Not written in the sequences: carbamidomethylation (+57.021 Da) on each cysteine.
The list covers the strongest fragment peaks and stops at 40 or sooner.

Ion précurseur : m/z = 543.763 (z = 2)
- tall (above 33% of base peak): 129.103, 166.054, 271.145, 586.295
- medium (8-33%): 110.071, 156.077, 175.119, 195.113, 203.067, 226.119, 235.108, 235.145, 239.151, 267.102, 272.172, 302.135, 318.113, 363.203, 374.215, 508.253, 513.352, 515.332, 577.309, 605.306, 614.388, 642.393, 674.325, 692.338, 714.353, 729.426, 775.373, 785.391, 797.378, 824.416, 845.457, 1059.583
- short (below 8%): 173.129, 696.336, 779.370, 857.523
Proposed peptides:
1) SDVAQPDQAR (confidence 99%)
Mods: none | Explained intensity: 22% | Backbone bonds with an ion: 6 of 9 | Protein: rRNA 2'-O-methyltransferase fibrillarin (fib-1, Q22053) | Location: 266-275 | Precursor neutral mass: 1085.511 Da | Termini: one end was not made by the enzyme
Labelled peaks:
175.119 → y1
203.067 → b2
302.135 → b3
374.215 → y3
586.295 → y5
714.353 → y6
785.391 → y7

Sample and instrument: Organism of origin: Caenorhabditis elegans. The sample: strain: syp-4::ha(ie29); gfp::cosa-1(meIs8); genotype: HA-tagged SYP-4, GFP-tagged COSA-1; material: meiotic nuclei from germline; time: young adult (48 hours after L1); medium: peptone-enriched nematode growth medium with E. coli OP50; treatment: bait: anti-HA antibody (SYP-4::HA); extract: anti-HA immunoprecipitation, in-gel digestion. enzyme=chymotrypsin.